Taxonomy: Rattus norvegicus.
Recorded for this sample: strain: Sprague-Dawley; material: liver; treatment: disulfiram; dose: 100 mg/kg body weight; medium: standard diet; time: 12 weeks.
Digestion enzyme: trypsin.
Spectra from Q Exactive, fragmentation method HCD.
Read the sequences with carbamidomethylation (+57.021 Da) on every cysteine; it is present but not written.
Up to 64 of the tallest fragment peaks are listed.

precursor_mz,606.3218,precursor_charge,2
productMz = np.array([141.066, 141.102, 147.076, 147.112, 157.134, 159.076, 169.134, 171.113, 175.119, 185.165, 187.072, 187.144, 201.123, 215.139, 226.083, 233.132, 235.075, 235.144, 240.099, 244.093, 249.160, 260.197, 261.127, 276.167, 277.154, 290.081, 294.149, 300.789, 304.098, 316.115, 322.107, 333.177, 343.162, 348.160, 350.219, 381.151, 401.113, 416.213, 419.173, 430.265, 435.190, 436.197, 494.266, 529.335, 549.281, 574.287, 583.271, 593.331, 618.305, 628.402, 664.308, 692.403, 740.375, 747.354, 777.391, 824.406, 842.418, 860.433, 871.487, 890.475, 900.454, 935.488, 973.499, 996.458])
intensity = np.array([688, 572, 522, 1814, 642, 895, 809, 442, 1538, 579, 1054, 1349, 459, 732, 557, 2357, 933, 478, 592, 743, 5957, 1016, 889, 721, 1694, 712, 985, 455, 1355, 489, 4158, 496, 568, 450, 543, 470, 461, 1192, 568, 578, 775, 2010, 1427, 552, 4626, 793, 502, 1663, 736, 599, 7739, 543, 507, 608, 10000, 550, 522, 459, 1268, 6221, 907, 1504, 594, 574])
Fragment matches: 147.112 -> y1; 294.149 -> y2; 494.266 -> y4; 593.331 -> y5; 692.403 -> y6; 935.488 -> y8; 277.154 -> b2; 430.265 -> y4-CH4SO; 529.335 -> y5-CH4SO; 628.402 -> y6-CH4SO; 871.487 -> y8-CH4SO; 249.160 -> a2
Assignment: LYNEVVSLM[Oxidation]K
Confidence in the match: firm, 99%
Chemical formula: C54H90N12O17S
Precursor mass error: +1.9 ppm
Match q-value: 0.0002
Taxon: Rattus norvegicus
Residues whose order the peaks leave open: L1-Y2, N3-E4, S7-L8